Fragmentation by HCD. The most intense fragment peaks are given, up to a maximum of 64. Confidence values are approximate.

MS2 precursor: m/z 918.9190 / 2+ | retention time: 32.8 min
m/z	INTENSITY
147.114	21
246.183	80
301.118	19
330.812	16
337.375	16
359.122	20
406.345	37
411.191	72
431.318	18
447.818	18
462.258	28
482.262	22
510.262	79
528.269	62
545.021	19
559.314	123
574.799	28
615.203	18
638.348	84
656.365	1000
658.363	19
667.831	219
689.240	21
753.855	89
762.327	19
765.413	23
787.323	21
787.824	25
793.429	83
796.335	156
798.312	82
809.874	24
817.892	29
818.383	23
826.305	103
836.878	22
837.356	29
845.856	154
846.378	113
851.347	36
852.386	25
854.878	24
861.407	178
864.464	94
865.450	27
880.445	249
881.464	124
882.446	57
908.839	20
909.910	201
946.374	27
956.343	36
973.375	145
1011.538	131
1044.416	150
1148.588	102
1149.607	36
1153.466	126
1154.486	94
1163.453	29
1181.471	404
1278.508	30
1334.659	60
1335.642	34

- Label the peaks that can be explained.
  147.114 = y1+; 246.183 = y2+; 462.258 = y4+; 559.314 = y5+; 656.365 = y6+; 793.429 = y7+; 864.464 = y8+; 1011.538 = y9+; 1148.588 = y10+; 574.799 = y10++; 1334.659 = y12+; 667.831 = y12++; 753.855 = y14++; 817.892 = y15++; 861.407 = y16++; 689.240 = b7+; 826.305 = b8+; 973.375 = b9+; 1044.416 = b10+; 1181.471 = b11+; 1278.508 = b12+; 796.335 = b15++; 845.856 = b16++; 638.348 = y6-H2O+; 852.386 = y16-H2O++; 956.343 = b9-NH3+; 1163.453 = b11-H2O+; 787.323 = b15-H2O++; 787.824 = b15-NH3++; 837.356 = b16-NH3++; 798.312 = a8+; 909.910 = p-H2O++; 301.118 = internal QGD; 359.122 = internal GDGE; 411.191 = internal PPSE; 510.262 = internal PPSEV

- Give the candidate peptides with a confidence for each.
  N[Deamidated]SQGDGEHFAHPPSEVK, probable, 95%

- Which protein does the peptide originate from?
  Cilia- and flagella-associated protein 36 (CFAP36, Q96G28), residues 200 to 216.

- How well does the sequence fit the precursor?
  The computed m/z is 918.9110; the error is therefore +8.7 ppm.